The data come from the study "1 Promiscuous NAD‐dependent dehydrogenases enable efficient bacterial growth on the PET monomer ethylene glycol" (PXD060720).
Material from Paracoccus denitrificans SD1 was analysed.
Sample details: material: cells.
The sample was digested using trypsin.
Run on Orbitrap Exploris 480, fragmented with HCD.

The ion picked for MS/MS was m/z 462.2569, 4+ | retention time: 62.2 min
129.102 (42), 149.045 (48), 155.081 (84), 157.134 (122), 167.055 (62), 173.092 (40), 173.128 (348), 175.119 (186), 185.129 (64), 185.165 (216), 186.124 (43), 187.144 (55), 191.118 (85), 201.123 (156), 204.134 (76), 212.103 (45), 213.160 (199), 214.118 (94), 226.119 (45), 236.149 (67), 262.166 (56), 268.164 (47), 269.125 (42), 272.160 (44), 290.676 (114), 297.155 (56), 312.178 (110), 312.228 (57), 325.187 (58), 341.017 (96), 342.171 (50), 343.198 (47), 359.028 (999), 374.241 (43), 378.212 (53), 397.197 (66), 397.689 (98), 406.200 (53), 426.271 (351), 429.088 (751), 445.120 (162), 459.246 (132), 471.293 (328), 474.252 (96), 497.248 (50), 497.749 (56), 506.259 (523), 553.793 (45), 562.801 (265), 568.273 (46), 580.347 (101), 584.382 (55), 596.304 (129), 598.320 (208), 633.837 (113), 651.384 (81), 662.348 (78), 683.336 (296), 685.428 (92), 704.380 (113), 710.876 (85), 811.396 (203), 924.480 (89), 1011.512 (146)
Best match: IVVNPGAALSLQSHFHR (prob. 0.99)
PTMs: none
Precursor error: -1.3 ppm
Taxon: Paracoccus denitrificans
Residues the ladder does not order: I1-V2
Peak assignments: 155.08 internal PG, 157.13 internal AL-CO, 173.13 internal LS-CO, 175.12 y1, 185.13 internal AL, 185.17 a2, 186.12 internal VN-CO, 201.12 internal LS, 212.10 internal NP, 213.16 b2, 214.12 internal VN, 226.12 internal PGA, 269.13 internal NPG, 272.16 internal ALS, 297.16 internal PGAA, 312.18 y2, 312.23 b3, 342.17 y5++, 343.20 internal AALS, 397.20 y6-H2O++, 397.69 y6-NH3++, 406.20 y6++, 426.27 b4, 459.25 y3, 474.25 y13+++, 497.75 y8-NH3++, 506.26 y8++, 553.79 y9-H2O++, 562.80 y9++, 580.35 b6, 596.30 y4, 598.32 y10++, 633.84 y11++, 651.38 b7, 662.35 y12++, 683.34 y5, 710.88 y13++, 811.40 y6, 924.48 y7, 1011.51 y8